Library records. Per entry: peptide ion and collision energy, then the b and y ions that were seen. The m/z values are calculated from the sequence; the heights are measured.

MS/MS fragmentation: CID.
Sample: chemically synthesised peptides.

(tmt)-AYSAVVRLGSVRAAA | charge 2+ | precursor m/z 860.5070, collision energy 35
301.207 16 b1
388.230 2 y4
464.271 10 b2
487.299 22 y5
488.793 4 b7²⁺
500.307 2 y10²⁺
551.303 12 b3
574.331 8 y6
585.359 6 y12²⁺
617.361 4 b10²⁺
622.340 18 b4
628.875 16 y13²⁺
631.352 16 y7
666.896 10 b11²⁺
710.407 8 y14²⁺
721.408 27 b5
744.436 82 y8
780.465 29 b13²⁺
815.983 100 b14²⁺
820.477 29 b6
900.537 6 y9
976.578 14 b7
999.606 6 y10
1089.662 8 b8
1098.674 4 y11
1146.683 4 b9
1169.711 4 y12
1233.715 20 b10
1256.743 4 y13
1332.784 4 b11
1419.807 4 y14

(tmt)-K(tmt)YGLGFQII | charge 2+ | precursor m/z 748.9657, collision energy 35
460.802 7 b4²⁺
489.313 10 b5²⁺
562.847 26 b6²⁺
587.428 7 b1
626.876 100 b7²⁺
683.418 69 b8²⁺
750.491 1 b2
807.513 3 b3
910.503 2 y8
920.597 5 b4
977.618 4 b5
1124.687 9 b6
1252.745 4 b7

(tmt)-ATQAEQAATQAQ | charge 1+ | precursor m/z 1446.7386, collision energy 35
530.314 12 b3
601.351 17 b4
730.393 40 b5
858.452 71 b6
929.489 92 b7
1000.526 91 b8
1101.574 52 b9
1229.632 83 b10
1300.669 100 b11

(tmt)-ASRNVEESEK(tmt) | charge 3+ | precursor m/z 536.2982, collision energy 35
188.642 2 y1²⁺
272.674 29 b3²⁺
301.207 10 b1
329.695 22 b4²⁺
361.200 2 y4²⁺
376.276 71 y1
379.230 12 b5²⁺
388.239 10 b2
425.721 2 y5²⁺
443.751 61 b6²⁺
475.256 7 y6²⁺
505.318 61 y2
508.272 100 b7²⁺
532.277 2 y7²⁺
544.340 34 b3
551.788 12 b8²⁺
592.350 100 y3
610.328 7 y8²⁺
616.309 44 b9²⁺
653.844 22 y9²⁺
658.383 5 b4
721.393 73 y4
757.452 7 b5
850.436 20 y5
886.494 10 b6
949.504 7 y6
1015.537 5 b7
1063.547 5 y7
1231.612 2 b9

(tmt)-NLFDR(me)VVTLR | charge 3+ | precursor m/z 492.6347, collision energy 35
175.119 11 y1
288.203 2 y2
344.213 4 b1
379.256 100 y6²⁺
389.251 7 y3
436.769 4 y7²⁺
445.258 16 b5²⁺
457.297 15 b2
488.319 6 y4
510.303 2 y8²⁺
544.327 8 b7²⁺
566.846 6 y9²⁺
587.388 21 y5
594.851 24 b8²⁺
604.366 8 b3
651.393 24 b9²⁺
719.393 46 b4